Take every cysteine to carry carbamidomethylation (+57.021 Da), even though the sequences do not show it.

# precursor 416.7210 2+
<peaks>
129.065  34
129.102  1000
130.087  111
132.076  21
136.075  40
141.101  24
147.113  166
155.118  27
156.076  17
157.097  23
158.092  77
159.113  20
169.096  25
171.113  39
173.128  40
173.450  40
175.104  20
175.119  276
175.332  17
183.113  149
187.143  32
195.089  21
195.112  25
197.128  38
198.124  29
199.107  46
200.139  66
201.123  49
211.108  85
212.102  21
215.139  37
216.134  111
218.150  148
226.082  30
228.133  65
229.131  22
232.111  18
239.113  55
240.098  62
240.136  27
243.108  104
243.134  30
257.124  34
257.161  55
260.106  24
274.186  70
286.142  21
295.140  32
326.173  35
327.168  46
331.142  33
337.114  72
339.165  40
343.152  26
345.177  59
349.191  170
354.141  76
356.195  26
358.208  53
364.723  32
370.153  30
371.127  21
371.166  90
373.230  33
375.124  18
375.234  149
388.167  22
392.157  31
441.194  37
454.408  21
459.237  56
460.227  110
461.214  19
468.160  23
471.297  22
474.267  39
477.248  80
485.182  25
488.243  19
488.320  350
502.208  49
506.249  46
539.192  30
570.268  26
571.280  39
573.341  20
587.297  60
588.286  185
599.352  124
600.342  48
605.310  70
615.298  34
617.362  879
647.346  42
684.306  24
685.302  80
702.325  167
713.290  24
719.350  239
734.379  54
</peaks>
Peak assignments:
m/z 147.113: y(1)
m/z 218.150: y(2)
m/z 349.191: y(3)
m/z 477.248: y(4)
m/z 605.310: y(5)
m/z 719.350: y(6)
m/z 228.133: b(2)
m/z 356.195: b(3)
m/z 615.298: b(5)
m/z 129.102: y(1)-H2O
m/z 130.087: y(1)-NH3
m/z 201.123: y(2)-NH3
m/z 459.237: y(4)-H2O
m/z 460.227: y(4)-NH3
m/z 588.286: y(5)-NH3
m/z 702.325: y(6)-NH3
m/z 211.108: b(2)-NH3
m/z 339.165: b(3)-NH3
m/z 200.139: a(2)
m/z 587.297: a(5)
m/z 331.142: internal QMA
m/z 371.166: internal NQQ
m/z 388.167: internal QQM
m/z 502.208: internal NQQM
Interpretation: LNQQMAK
Confidence in the match: 99%
Elemental formula: C34H61N11O11S
Theoretical neutral mass: 831.4273 Da
Mass error: +0.2 ppm
Explained intensity: 41%
Bond coverage: 6 of 6
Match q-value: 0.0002
Protein match: Signal recognition particle subunit SRP54 (SRP54, P61011)
Protein positions: 458-464
Protein's organism: Homo sapiens
Stretches of unproven order: none

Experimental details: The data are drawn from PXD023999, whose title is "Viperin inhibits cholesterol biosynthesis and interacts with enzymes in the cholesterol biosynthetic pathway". Derived from Homo sapiens. Experimental condition: strain: HEK293T; material: cells; genotype: 3x-FLAG empty vector; treatment: anti-FLAG pull-down; extract: anti-FLAG immunoprecipitation. The protease here was trypsin. Instrument: Orbitrap Fusion, HCD.